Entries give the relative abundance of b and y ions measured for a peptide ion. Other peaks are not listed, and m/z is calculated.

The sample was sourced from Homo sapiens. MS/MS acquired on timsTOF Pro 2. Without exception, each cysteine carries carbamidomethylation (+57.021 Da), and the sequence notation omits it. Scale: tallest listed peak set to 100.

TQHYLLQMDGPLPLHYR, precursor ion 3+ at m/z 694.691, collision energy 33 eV
685.38(100) [y5]
238.12(59) [y3(2+)]
643.32(59) [b5]
343.19(53) [y5(2+)]
367.17(53) [b3]
378.71(51) [b6(2+)]
756.40(51) [b6]
448.26(50) [y7(2+)]
642.81(47) [b11(2+)]
508.26(45) [b8(2+)]
926.98(45) [y15(2+)]
399.73(41) [y6(2+)]
530.24(40) [b4]
594.28(38) [b10(2+)]
476.77(35) [y8(2+)]
475.24(35) [y3]
599.81(35) [y10(2+)]
338.18(34) [y2]
776.92(34) [y13(2+)]
534.29(32) [y9(2+)]
230.11(28) [b2]
884.46(28) [b7]
588.33(28) [y4]
720.38(27) [y12(2+)]
895.51(25) [y7]
798.46(21) [y6]
663.83(20) [y11(2+)]
565.77(19) [b9(2+)]
1130.53(18) [b9]
1187.55(17) [b10]
952.54(9) [y8]
858.45(9) [y14(2+)]
1067.56(9) [y9]

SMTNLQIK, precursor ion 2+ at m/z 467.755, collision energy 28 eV
716.43(100) [y6]
615.38(42) [y5]
388.26(33) [y3]
501.34(29) [y4]
260.20(14) [y2]
547.25(12) [b5]
219.08(11) [b2]
847.47(8) [y7]

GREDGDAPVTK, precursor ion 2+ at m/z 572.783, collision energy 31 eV
515.32(100) [y5]
897.41(100) [b9]
458.20(75) [b4]
701.28(72) [b7]
444.28(55) [y4]
687.37(55) [y7]
630.25(42) [b6]
998.45(42) [b10]

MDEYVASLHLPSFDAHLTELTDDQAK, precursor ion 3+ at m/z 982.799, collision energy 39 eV
638.25(100) [b5]
894.43(78) [y16(2+)]
539.18(75) [b4]
1020.48(72) [y9]
671.34(64) [y12(2+)]
907.41(60) [b16(2+)]
677.31(57) [y6]
1046.46(57) [b9]
346.21(54) [y3]
567.29(52) [y10(2+)]
1019.50(37) [y18(2+)]
672.32(36) [b12(2+)]
1133.57(36) [y10]
796.32(18) [b7]
461.24(16) [y4]
790.39(15) [y7]
919.44(15) [y8]
1119.56(15) [y20(2+)]
1159.55(15) [b10]

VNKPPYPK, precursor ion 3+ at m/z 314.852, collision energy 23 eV
244.17(100) [y2]
601.33(87) [y5]
301.17(69) [y5(2+)]
504.28(56) [y4]
699.38(44) [b6]
422.24(28) [y7(2+)]
407.23(27) [y3]
729.43(26) [y6]
439.27(21) [b4]

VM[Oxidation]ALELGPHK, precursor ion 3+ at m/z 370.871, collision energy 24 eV
381.22(100) [y3]
431.23(90) [b4]
438.25(90) [y4]
551.33(84) [y5]
318.15(49) [b3]
864.49(49) [y8]
284.17(47) [y2]
680.37(27) [y6]

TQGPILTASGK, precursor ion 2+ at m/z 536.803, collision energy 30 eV
843.49(100) [y9]
463.25(60) [y5]
576.34(58) [y6]
786.47(43) [y8]
497.27(30) [b5]
362.20(29) [y4]
291.17(23) [y3]
689.42(21) [y7]
230.11(19) [b2]
287.14(17) [b3]
204.13(15) [y2]
610.36(12) [b6]

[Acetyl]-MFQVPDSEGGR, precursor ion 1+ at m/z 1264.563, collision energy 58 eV
418.20(100) [y4]
505.24(88) [y5]
449.19(75) [b3]
717.32(72) [y7]
289.16(54) [y3]
321.13(51) [b2]
816.38(38) [y8]
944.44(33) [y9]
548.25(17) [b4]

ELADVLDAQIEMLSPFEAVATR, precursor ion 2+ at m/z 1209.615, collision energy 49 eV
528.27(100) [b5]
429.20(76) [b4]
756.38(75) [b7]
827.41(70) [b8]
641.35(63) [b6]
646.35(55) [y6]
955.47(49) [b9]
347.20(37) [y3]
1090.59(37) [y10]
977.51(36) [y9]
517.31(33) [y5]
890.47(30) [y8]

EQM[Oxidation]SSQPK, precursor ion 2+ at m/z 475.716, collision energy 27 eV
258.11(100) [b2]
459.26(92) [y4]
244.17(87) [y2]
546.29(85) [y5]
693.32(70) [y6]
821.38(23) [y7]

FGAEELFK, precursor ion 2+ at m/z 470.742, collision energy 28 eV
793.41(100) [y7]
534.22(46) [b5]
294.18(43) [y2]
407.27(38) [y3]
736.39(29) [y6]
647.30(24) [b6]
536.31(15) [y4]
276.13(14) [b3]
665.35(7) [y5]

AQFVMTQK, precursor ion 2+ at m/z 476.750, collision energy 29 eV
507.26(100) [y4]
376.22(77) [y3]
606.33(66) [y5]
753.40(63) [y6]
200.10(57) [b2]
275.17(49) [y2]
347.17(32) [b3]
881.45(14) [y7]
577.28(8) [b5]

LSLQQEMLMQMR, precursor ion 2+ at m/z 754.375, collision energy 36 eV
943.49(100) [b8]
830.41(76) [b7]
938.43(57) [y7]
678.34(55) [y5]
565.26(51) [y4]
201.12(50) [b2]
809.38(47) [y6]
434.22(30) [y3]
1066.48(29) [y8]
1194.54(26) [y9]
442.27(13) [b4]
570.32(13) [b5]
699.37(13) [b6]

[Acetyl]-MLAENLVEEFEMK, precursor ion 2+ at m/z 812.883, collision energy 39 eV
812.35(100) [y6]
287.14(88) [b2]
683.31(82) [y5]
601.27(43) [b5]
911.42(20) [y7]
1338.62(20) [y11]